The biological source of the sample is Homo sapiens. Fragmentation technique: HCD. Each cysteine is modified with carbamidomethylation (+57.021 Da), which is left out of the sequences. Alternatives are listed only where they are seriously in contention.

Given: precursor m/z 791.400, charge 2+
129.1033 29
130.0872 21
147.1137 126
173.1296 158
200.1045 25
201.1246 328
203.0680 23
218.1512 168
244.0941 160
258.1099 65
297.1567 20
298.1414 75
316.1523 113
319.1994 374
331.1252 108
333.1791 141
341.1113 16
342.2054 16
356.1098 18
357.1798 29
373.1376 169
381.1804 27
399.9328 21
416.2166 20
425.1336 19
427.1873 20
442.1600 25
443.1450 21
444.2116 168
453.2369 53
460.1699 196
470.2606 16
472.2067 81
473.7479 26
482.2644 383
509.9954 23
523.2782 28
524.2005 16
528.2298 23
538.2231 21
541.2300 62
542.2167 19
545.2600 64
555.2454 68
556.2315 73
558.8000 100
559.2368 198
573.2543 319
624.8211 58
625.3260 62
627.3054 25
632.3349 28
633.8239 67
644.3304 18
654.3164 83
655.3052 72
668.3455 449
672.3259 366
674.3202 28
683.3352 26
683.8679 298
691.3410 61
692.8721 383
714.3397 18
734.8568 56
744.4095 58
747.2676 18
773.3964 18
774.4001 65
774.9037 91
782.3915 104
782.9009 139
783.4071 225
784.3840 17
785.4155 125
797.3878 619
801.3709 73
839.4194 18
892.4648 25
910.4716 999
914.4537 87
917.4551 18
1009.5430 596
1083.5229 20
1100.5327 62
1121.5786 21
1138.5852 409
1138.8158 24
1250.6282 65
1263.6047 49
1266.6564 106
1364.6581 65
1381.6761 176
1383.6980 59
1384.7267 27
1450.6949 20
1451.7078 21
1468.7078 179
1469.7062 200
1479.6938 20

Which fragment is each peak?
147.11: y1 +K
218.15: y2 +A
319.20: y3 +T
482.26: y4 +Y
668.35: y5 +W
797.39: y6 +E
910.47: y7 +L
1009.54: y8 +V
1138.59: y9 +E
1266.66: y10 +Q
633.82: y10(2+)
1381.68: y11 +D
691.34: y11(2+)
1468.71: y12 +S
734.86: y12(2+)
201.12: b2 +IS
316.15: b3 +D
444.21: b4 +Q
573.25: b5 +E
672.33: b6 +V
785.42: b7 +L
914.45: b8 +E
1100.53: b9 +W
1263.60: b10 +Y
1364.66: b11 +T
129.10: y1-H2O
130.09: y1-NH3
892.46: y7-H2O
624.82: y10-H2O(2+)
1450.69: y12-H2O
298.14: b3-H2O
427.19: b4-NH3
555.25: b5-H2O
556.23: b5-NH3
654.32: b6-H2O
173.13: a2
416.22: a4
545.26: a5
644.33: a6
782.39: p-H2O(2+)
203.07: int. SD
244.09: int. DQ
258.11: int. QE
331.13: int. SDQ
342.21: int. EVL
357.18: int. QEV
373.14: int. DQE
460.17: int. SDQE
470.26: int. QEVL
472.21: int. DQEV
625.33: y10-H2O(2+) 13C
1451.71: y12-H2O 13C
1469.71: y12 13C

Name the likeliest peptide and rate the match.
ISDQEVLEWYTAK, 99%

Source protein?
EF-hand domain-containing protein 1 (EFHC1, Q5JVL4), residues 315 to 327.

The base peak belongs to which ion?
The peak at m/z 910.4716 belongs to y7, i.e. the last 7 residues (LEWYTAK), charge 1+.

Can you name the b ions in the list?
b2, b3, b4, b5, b6, b7, b8, b9, b10 and b11.